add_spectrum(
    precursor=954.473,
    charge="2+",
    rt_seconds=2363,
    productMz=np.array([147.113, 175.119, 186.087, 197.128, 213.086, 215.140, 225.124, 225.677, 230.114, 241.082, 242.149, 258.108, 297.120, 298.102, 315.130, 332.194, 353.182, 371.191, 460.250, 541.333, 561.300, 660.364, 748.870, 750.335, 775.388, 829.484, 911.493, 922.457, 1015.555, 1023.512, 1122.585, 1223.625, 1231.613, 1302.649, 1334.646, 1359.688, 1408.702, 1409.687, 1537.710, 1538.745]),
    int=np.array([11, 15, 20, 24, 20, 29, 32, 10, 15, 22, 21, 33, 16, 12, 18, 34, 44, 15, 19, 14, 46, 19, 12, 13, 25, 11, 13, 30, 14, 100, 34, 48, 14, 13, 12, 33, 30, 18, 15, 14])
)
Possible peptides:
1) ELQEGQTVTFDVTQGQK (confidence 0.99)
Modifications: none
Chemical formula: C81H130N22O31
Monoisotopic mass: 1906.9272 Da
Matched intensity: 70%
Bond coverage: 12 of 16
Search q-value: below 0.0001
Order not shown by the fragments: E1-Q3, G5-Q6, G15-Q16
Peaks accounted for: 147.11 y1+, 332.19 y3+, 460.25 y4+, 561.30 y5+, 660.36 y6+, 775.39 y7+, 922.46 y8+, 1023.51 y9+, 1122.59 y10+, 1223.63 y11+, 1408.70 y13+, 371.19 b3+, 1334.65 y12-NH3+, 225.12 b2-H2O+, 353.18 b3-H2O+, 215.14 a2+, 186.09 int(GQ), 230.11 int(QT), 242.15 int(LQ), 258.11 int(QE), 297.12 int(QEG-H2O), 315.13 int(QEG)

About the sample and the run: The sample was sourced from Streptomyces peucetius subsp. caesius. Digest: trypsin. MS/MS on Q Exactive HF, fragmentation by HCD.